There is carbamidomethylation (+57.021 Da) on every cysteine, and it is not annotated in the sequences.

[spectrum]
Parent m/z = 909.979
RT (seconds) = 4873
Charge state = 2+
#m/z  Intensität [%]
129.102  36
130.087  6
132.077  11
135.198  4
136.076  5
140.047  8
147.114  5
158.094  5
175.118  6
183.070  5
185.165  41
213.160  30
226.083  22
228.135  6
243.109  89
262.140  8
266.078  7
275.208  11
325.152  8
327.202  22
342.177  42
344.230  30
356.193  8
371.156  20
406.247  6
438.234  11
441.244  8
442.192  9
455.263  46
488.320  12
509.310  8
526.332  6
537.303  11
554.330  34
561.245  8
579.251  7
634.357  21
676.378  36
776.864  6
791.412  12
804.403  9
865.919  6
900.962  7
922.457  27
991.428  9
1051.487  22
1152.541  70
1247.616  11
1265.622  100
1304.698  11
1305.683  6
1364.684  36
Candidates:
1. VINQVLTEMDGMNVKK 99%
Mods: none
Elemental formula: C77H135N21O25S2
Theoretical neutral mass: 1817.9379 Da
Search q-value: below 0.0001
Matched peaks: y11 1265.62; NQ internal 243.11; y10 1152.54; b4 455.26; NQV internal 342.18; a2 185.17; y6 676.38; y12 1364.68; y1-H2O 129.10; b5 554.33; b2 213.16; y8 922.46; b3 327.20; y9 1051.49; y7 791.41; y4 488.32; b4-NH3 438.23; y2 275.21; b5-NH3 537.30; y11-H2O 1247.62; INQ internal 356.19; p-H2O^2 900.96; a5 526.33; y1-NH3 130.09; IN internal 228.14; y1 147.11

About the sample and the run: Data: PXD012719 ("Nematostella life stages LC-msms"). Organism: Nematostella vectensis. The digest was prepared with trypsin. The instrument was Q Exactive, and the fragmentation method was HCD.